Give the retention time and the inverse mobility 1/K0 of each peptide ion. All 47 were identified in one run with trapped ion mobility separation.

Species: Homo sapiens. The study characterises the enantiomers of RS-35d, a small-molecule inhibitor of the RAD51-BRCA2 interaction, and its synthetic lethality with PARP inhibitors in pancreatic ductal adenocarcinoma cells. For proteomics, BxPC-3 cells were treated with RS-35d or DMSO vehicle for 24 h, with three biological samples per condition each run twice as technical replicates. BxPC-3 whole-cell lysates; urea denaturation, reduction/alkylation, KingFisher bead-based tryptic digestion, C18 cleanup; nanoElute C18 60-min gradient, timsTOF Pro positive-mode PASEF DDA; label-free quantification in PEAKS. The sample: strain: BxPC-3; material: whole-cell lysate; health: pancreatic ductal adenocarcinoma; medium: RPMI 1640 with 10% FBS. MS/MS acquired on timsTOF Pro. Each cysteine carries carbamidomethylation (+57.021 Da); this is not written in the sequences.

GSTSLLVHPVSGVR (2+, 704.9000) RT 26.2 min; 1/K0 = 1.026
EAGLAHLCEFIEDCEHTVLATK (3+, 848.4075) RT 48.5 min; 1/K0 = 1.057
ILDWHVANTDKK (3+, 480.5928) RT 23.4 min; 1/K0 = 0.764
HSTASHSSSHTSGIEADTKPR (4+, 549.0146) RT 7.5 min; 1/K0 = 0.866
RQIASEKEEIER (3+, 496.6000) RT 13.3 min; 1/K0 = 0.792
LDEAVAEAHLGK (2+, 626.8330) RT 20.8 min; 1/K0 = 0.984
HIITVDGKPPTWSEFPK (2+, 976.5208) RT 33.6 min; 1/K0 = 1.178
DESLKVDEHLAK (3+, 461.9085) RT 20.5 min; 1/K0 = 0.737
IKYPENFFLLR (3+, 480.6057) RT 41.7 min; 1/K0 = 0.803
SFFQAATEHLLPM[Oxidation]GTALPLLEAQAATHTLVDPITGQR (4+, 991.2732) RT 57.7 min; 1/K0 = 1.201
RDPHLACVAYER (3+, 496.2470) RT 18.2 min; 1/K0 = 0.807
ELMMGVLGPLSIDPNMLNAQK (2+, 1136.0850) RT 57.4 min; 1/K0 = 1.260
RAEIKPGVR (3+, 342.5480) RT 7.9 min; 1/K0 = 0.735
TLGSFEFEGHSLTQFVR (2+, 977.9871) RT 43.4 min; 1/K0 = 1.198
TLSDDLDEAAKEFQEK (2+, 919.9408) RT 40.6 min; 1/K0 = 1.157
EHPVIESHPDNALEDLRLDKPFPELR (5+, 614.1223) RT 38.9 min; 1/K0 = 0.950
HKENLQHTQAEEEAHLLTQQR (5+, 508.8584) RT 20.5 min; 1/K0 = 0.823
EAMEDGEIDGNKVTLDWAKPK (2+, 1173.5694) RT 33.4 min; 1/K0 = 1.227
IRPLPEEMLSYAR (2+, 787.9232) RT 37.0 min; 1/K0 = 1.062
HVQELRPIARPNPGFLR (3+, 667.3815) RT 26.2 min; 1/K0 = 0.914
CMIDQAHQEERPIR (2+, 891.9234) RT 18.9 min; 1/K0 = 1.093
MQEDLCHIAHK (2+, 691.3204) RT 17.8 min; 1/K0 = 0.969
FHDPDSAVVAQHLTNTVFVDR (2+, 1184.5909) RT 36.6 min; 1/K0 = 1.247
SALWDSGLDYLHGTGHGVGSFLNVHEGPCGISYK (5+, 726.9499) RT 45.7 min; 1/K0 = 1.008
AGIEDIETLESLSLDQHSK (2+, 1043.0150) RT 43.6 min; 1/K0 = 1.243
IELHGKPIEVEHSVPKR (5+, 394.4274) RT 19.5 min; 1/K0 = 0.740
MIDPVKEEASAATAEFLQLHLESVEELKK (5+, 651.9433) RT 48.7 min; 1/K0 = 0.948
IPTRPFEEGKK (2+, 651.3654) RT 15.4 min; 1/K0 = 0.948
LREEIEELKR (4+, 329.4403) RT 19.2 min; 1/K0 = 0.692
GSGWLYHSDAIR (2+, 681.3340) RT 27.3 min; 1/K0 = 0.984
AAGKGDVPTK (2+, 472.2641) RT 9.8 min; 1/K0 = 0.810
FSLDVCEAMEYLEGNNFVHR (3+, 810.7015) RT 54.3 min; 1/K0 = 1.023
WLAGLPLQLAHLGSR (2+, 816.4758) RT 47.8 min; 1/K0 = 1.187
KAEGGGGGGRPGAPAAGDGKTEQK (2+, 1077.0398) RT 7.4 min; 1/K0 = 1.143
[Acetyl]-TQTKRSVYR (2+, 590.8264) RT 12.8 min; 1/K0 = 0.924
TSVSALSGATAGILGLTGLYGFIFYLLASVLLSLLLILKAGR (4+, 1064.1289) RT 59.2 min; 1/K0 = 1.273
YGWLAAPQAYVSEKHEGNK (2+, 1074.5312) RT 30.8 min; 1/K0 = 1.218
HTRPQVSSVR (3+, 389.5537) RT 7.6 min; 1/K0 = 0.794
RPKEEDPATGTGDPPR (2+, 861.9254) RT 12.8 min; 1/K0 = 1.041
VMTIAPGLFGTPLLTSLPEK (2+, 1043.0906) RT 56.8 min; 1/K0 = 1.254
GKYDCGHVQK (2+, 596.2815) RT 9.7 min; 1/K0 = 0.874
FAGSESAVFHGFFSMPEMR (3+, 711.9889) RT 58.4 min; 1/K0 = 0.868
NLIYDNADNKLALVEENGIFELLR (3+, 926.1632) RT 57.3 min; 1/K0 = 1.139
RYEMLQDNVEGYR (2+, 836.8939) RT 27.3 min; 1/K0 = 1.066
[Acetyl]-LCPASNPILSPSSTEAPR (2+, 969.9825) RT 32.7 min; 1/K0 = 1.209
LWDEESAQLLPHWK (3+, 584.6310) RT 42.3 min; 1/K0 = 0.891
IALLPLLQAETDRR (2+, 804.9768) RT 44.8 min; 1/K0 = 1.126